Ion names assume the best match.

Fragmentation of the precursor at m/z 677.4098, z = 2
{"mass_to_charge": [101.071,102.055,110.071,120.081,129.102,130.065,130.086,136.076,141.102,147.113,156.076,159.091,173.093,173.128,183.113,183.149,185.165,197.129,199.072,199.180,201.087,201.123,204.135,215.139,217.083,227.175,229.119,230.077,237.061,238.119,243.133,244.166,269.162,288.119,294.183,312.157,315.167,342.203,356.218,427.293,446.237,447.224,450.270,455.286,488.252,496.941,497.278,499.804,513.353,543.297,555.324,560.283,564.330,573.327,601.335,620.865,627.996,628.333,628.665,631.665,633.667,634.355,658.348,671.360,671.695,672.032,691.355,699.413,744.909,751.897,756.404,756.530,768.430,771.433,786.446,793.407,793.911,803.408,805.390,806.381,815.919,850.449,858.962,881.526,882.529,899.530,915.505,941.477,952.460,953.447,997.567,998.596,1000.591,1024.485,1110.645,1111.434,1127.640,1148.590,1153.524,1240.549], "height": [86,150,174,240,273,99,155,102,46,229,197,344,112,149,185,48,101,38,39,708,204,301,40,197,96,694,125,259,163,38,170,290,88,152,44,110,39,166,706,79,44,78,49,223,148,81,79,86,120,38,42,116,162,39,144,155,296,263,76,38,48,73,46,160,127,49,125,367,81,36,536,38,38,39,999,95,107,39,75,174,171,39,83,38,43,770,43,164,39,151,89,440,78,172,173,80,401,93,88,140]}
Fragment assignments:
| m/z | ion |
|---|---|
| 102.055 | imm(E) |
| 129.102 | y1-H2O |
| 130.086 | y1-NH3 |
| 147.113 | y1 |
| 173.128 | int(LS-CO) |
| 183.113 | int(LS-H2O) |
| 199.180 | a2 |
| 201.123 | int(LS) |
| 215.139 | int(LE-CO) |
| 227.175 | b2 |
| 229.119 | int(EV) |
| 243.133 | int(LE) |
| 244.166 | y2 |
| 342.203 | int(LEV) |
| 356.218 | b3 |
| 427.293 | a4 |
| 450.270 | y8²⁺ |
| 455.286 | b4 |
| 499.804 | y9²⁺ |
| 513.353 | y4 |
| 555.324 | y10-H2O²⁺ |
| 620.865 | y11²⁺ |
| 699.413 | y6 |
| 768.430 | y7-H2O |
| 786.446 | y7 |
| 881.526 | y8-H2O |
| 899.530 | y8 |
| 997.567 | b9 |
| 998.596 | y9 |
| 1110.645 | b10 |
| 1127.640 | y10 |
Peptide: LLEVLSGERLPK [50%]; or LLEVISGERLPK [50%]
I/L variants: identical fragment masses.
Precursor neutral mass: 1352.805 Da

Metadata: The sample originates from Homo sapiens. Proteins were cut into peptides with trypsin. Fragmentation technique: HCD.